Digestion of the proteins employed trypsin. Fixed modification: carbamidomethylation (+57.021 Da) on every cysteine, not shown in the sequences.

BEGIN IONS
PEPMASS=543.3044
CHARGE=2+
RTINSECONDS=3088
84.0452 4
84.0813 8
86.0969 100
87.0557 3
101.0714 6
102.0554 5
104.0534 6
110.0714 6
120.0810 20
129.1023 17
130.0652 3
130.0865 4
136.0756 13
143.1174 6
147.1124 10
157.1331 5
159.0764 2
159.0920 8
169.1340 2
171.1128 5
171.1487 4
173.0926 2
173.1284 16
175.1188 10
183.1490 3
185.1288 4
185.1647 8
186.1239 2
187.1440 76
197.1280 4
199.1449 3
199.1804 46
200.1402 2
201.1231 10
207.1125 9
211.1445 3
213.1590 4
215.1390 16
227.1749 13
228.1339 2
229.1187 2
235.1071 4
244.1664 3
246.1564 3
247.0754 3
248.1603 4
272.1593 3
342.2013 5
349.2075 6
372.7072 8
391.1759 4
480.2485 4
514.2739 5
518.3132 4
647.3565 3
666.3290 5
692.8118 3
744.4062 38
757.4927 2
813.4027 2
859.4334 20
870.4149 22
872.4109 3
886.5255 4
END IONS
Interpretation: LIDPEMLVR
Assignment confidence: 98%
PTMs: none | Molecular formula: C48H84N12O14S | Intensity explained: 46% | Bond coverage: 5 of 8 | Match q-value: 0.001 | Precursor neutral mass: 1084.594 Da | Stretches of unproven order: M6-V8
What each peak is:
175.1188 y1
518.3132 y4
647.3565 y5
744.4062 y6
372.7072 y6^2+
859.4334 y7
227.1749 b2
342.2013 b3
199.1804 a2
185.1647 int LV-CO
201.1231 int ID-CO
213.1590 int LV
229.1187 int ID
84.0452 Imm-E-H2O
86.0969 Imm-L/I
102.0554 Imm-E
104.0534 Imm-M